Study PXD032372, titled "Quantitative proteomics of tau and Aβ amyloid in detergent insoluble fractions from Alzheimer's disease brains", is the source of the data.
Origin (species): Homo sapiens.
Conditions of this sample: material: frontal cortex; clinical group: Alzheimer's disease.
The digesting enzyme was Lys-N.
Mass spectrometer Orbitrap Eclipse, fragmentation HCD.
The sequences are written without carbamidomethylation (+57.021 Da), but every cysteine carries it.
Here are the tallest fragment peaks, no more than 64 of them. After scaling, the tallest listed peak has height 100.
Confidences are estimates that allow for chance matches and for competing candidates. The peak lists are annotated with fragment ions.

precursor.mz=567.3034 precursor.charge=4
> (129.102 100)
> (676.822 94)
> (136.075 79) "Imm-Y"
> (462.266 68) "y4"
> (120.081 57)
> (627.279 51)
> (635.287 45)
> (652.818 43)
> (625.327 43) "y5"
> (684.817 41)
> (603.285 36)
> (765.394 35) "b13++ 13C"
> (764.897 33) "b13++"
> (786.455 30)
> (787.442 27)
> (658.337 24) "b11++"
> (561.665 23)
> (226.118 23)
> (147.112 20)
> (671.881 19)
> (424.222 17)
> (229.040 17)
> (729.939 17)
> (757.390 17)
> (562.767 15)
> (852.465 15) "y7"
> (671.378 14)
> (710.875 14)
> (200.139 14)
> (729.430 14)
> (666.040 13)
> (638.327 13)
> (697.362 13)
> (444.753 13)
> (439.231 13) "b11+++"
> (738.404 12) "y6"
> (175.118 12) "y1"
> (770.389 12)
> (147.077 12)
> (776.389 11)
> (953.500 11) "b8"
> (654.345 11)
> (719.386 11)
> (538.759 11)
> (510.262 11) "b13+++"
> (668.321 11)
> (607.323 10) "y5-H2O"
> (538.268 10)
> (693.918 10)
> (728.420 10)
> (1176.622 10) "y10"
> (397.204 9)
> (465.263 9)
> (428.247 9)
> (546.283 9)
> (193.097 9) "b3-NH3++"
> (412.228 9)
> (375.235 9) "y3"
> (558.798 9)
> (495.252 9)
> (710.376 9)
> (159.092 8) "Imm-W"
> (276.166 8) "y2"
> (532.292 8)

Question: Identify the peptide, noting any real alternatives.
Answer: KWSVHIAMHPQVNIYSVTR
Confidence: very strong, 99%